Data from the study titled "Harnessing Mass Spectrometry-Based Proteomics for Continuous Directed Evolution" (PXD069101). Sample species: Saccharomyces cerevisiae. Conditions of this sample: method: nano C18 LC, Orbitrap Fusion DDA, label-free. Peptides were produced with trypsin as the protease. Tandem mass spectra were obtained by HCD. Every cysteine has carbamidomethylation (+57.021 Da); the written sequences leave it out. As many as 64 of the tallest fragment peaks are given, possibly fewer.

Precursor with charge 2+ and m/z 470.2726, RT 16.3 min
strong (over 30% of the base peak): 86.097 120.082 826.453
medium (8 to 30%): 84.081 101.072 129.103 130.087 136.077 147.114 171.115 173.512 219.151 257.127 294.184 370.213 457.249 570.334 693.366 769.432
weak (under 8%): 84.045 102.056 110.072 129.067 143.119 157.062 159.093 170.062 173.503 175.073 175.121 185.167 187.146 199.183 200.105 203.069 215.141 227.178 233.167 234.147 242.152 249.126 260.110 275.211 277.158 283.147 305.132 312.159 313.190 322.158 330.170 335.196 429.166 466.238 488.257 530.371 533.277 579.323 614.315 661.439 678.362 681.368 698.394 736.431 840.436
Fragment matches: immonium Q-17 = 84.05, immonium K-17 = 84.08, immonium L/I = 86.10, immonium Q = 101.07, immonium F = 120.08, int(GA) = 129.07, y1-18 = 129.10, y1-17 = 130.09, immonium Y = 136.08, a2 = 143.12, y1 = 147.11, b2 = 171.12, int(AQ) = 200.11, b3 = 242.15, int(GAQ) = 257.13, y2-17 = 277.16, y2 = 294.18, int(AQI) = 313.19, b4 = 370.21, y3 = 457.25, y4 = 570.33, y5-17 = 681.37, y5 = 698.39, y6 = 769.43, y7 = 826.45
Proposed peptide: LGAQIYFK 0.99
Molecular formula: C46H70N10O11
Monoisotopic mass: 938.5226 Da
Matched intensity: 71%
Bond coverage: 7 of 7
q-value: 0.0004
Protein: L-threo-3-hydroxyaspartate ammonia-lyase (SRY1, P36007)
Location: 35-42
Protein's organism: Saccharomyces cerevisiae